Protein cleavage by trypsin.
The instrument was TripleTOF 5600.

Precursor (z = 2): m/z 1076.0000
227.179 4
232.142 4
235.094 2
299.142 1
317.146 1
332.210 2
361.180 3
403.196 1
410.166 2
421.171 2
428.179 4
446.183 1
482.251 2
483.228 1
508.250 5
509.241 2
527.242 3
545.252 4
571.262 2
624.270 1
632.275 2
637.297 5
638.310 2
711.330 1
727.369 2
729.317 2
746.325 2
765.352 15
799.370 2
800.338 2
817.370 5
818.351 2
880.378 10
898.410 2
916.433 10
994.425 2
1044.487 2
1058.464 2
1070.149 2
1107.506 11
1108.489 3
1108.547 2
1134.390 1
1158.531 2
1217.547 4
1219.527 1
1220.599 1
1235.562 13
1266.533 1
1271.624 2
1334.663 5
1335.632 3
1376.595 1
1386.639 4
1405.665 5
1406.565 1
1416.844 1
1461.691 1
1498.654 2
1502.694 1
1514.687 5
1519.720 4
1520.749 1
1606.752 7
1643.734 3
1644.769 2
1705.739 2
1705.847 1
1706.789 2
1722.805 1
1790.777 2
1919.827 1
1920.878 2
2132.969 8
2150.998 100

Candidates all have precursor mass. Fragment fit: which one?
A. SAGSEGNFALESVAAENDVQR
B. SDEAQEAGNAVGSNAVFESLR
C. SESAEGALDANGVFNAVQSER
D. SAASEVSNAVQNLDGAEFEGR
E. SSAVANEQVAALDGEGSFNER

Which one? D, SAASEVSNAVQNLDGAEFEGR. Counting the matched b and y ions gives 0 for A, 0 for B, 2 for C, 25 for D and 0 for E.

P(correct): 99%
Peak labels: 2150.998 (prec) | 765.352 (y7) | 1235.562 (y11) | 1107.506 (y10) | 916.433 (b10) | 880.378 (y8) | 1606.752 (y15) | 508.250 (y4) | 817.370 (b9) | 1405.665 (y13) | 637.297 (y5) | 1514.687 (b16) | 545.252 (b6) | 1217.547 (y11-18) | 1386.639 (b14) | 232.142 (y2) | 428.179 (b5-18) | 1519.720 (y14) | 1643.734 (b17) | 361.180 (y3) | 527.242 (b6-18) | 1044.487 (b11) | 799.370 (b9-18) | 1271.624 (b13) | 746.325 (b8) | 800.338 (b9-17) | 898.410 (b10-18) | 729.317 (b8-17) | 1158.531 (b12) | 1705.847 (y16) | 446.183 (b5) | 1502.694 (y14-17) | 1919.827 (b19) | 317.146 (b4)